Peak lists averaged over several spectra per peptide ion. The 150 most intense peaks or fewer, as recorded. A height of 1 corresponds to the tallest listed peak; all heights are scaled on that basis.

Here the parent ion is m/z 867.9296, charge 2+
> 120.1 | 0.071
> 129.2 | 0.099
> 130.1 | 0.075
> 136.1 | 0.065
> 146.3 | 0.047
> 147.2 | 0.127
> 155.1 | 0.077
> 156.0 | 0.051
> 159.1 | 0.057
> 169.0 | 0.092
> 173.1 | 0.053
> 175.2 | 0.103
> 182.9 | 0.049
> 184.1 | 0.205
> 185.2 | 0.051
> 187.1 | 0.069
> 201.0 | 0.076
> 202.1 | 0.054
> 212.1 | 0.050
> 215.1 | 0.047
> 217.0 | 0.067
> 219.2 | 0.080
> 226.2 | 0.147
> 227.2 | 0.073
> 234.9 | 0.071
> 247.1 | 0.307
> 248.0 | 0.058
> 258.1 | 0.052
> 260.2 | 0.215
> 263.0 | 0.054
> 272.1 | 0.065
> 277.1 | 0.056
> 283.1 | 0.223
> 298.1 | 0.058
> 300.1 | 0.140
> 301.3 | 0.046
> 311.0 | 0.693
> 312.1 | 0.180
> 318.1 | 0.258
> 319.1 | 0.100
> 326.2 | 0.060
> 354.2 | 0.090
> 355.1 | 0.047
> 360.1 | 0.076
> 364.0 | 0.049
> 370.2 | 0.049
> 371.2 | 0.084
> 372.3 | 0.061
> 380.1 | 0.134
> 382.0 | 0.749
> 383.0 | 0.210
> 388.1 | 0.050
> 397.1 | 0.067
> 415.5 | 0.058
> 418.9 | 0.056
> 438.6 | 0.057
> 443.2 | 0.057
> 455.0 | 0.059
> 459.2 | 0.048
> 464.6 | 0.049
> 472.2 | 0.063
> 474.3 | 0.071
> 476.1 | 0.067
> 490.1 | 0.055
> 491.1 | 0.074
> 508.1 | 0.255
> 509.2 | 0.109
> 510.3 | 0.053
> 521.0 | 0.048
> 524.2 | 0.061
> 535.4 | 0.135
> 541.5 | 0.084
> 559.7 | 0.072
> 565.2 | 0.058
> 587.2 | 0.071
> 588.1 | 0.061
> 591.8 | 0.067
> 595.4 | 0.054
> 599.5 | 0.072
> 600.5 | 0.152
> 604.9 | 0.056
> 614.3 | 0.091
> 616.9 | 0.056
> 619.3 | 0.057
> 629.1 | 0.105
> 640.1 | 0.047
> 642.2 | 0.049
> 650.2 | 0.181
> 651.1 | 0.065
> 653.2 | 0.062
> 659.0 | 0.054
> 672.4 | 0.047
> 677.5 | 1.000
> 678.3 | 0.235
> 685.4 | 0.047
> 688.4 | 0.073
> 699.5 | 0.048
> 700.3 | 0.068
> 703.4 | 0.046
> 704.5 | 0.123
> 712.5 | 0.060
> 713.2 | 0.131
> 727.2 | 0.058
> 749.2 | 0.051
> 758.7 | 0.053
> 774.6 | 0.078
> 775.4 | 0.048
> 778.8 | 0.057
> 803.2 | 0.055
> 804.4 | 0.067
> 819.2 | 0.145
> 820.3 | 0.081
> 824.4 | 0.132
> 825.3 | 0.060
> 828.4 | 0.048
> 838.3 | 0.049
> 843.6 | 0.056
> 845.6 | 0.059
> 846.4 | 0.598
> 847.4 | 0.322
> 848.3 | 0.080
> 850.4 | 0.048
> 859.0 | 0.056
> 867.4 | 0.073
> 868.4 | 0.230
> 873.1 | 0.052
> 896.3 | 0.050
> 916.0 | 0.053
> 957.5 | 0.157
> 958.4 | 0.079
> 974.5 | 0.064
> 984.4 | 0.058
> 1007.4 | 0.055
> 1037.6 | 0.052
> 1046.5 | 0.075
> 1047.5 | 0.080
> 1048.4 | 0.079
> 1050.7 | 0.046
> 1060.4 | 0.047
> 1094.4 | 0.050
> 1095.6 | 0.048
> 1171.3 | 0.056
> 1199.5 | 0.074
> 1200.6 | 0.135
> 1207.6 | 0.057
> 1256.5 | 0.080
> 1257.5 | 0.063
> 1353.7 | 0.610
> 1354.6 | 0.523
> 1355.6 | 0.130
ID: M[Oxidation]YAPGPQQPVDFQLK, probability 99%
Modified residues: oxidation on M1 | Elemental formula: C79H119N19O23S | Explained intensity: 45% | Order taken from the database: M1-Y2, P6-Q7
Peak labels:
136.1 Imm-Y
147.2 y1
260.2 y2
283.1 a2
311.0 b2
354.2 a3
364.0 b3-H2O
371.2 y3-NH3
382.0 b3
383.0 b3 isotope
388.1 y3
508.1 a5
535.4 y4
600.5 y10^2+
629.1 y11^2+
650.2 y5
651.1 y5 isotope
677.5 y12^2+
713.2 y13^2+
749.2 y6
828.4 y7-H2O
846.4 y7
847.4 y7 isotope
957.5 y8-NH3
974.5 y8
1199.5 y10
1200.6 b11
1256.5 y11
1257.5 y11 isotope
1353.7 y12
1354.6 y12 isotope

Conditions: Biological source: Zea mays. Method used for fragmentation: HCD. Fragments were measured at unit resolution, so match them within 0.5 m/z.